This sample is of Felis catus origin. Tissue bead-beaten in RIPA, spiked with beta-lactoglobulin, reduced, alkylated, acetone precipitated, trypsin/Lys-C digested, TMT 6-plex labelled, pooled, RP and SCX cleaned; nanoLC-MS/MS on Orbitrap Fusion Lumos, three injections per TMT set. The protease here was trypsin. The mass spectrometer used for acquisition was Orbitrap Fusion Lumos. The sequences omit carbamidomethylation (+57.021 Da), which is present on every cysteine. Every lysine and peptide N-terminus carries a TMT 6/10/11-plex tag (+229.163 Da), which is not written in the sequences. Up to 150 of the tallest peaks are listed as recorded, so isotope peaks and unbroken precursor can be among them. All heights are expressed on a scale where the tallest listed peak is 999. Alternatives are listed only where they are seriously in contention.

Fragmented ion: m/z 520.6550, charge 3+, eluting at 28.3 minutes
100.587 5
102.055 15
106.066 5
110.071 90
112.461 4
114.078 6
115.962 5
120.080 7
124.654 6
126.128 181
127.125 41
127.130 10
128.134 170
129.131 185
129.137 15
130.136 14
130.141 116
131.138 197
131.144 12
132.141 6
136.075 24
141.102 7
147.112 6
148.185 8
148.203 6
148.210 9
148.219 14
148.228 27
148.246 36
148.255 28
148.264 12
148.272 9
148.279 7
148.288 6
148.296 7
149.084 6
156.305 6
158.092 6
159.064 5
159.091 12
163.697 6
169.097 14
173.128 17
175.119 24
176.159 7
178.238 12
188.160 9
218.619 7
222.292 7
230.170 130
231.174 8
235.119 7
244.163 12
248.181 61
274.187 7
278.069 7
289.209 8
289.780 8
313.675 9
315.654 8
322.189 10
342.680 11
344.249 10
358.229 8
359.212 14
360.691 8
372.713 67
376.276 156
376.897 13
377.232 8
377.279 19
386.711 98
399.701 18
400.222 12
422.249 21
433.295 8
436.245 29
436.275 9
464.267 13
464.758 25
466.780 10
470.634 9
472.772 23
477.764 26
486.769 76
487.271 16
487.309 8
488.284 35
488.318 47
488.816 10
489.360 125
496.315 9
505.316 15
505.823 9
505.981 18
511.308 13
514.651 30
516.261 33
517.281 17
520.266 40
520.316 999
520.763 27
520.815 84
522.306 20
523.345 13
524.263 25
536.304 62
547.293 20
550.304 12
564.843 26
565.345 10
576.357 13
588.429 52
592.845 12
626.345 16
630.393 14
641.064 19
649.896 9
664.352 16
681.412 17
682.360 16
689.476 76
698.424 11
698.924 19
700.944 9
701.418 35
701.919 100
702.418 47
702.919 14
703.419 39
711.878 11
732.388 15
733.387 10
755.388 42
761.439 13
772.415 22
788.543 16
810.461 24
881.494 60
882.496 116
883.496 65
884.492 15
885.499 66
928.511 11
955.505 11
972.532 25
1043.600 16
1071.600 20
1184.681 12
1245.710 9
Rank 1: REQEVTVLK
Match confidence: 99%
Next best: none in contention
Mods: only the fixed ones; Theoretical neutral mass: 1558.9448 Da; Error: -1.1 ppm; Intensity explained: 40%; Cleavages seen: 6 of 8; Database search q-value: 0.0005; Protein's organism: Felis catus; Measured neutral mass: 1558.943 Da; Stretches of unproven order: R1-Q3
Fragment matches: 376.28 [y1] | 489.36 [y2] | 588.43 [y3] | 689.48 [y4] | 788.54 [y5] | 322.19 [b3(2+)] | 772.42 [b4] | 386.71 [b4(2+)] | 436.25 [b5(2+)] | 972.53 [b6] | 486.77 [b6(2+)] | 1071.60 [b7] | 536.30 [b7(2+)] | 1184.68 [b8] | 592.85 [b8(2+)] | 626.35 [b3-17] | 313.68 [b3-17(2+)] | 755.39 [b4-17] | 955.51 [b6-17] | 477.76 [b6-18(2+)] | 1043.60 [a7] | 514.65 [parent-18(3+)] | 102.06 [Imm-E] | 230.17 [tag ion] | 126.13 [reporter ion] | 127.13 [reporter ion] | 127.13 [reporter ion] | 128.13 [reporter ion] | 129.13 [reporter ion] | 129.14 [reporter ion] | 130.14 [reporter ion] | 130.14 [reporter ion] | 131.14 [reporter ion] | 131.14 [reporter ion] | 132.14 [reporter ion 13C] | 231.17 [tag ion 13C] | 377.28 [y1 13C] | 487.27 [b6(2+) 13C]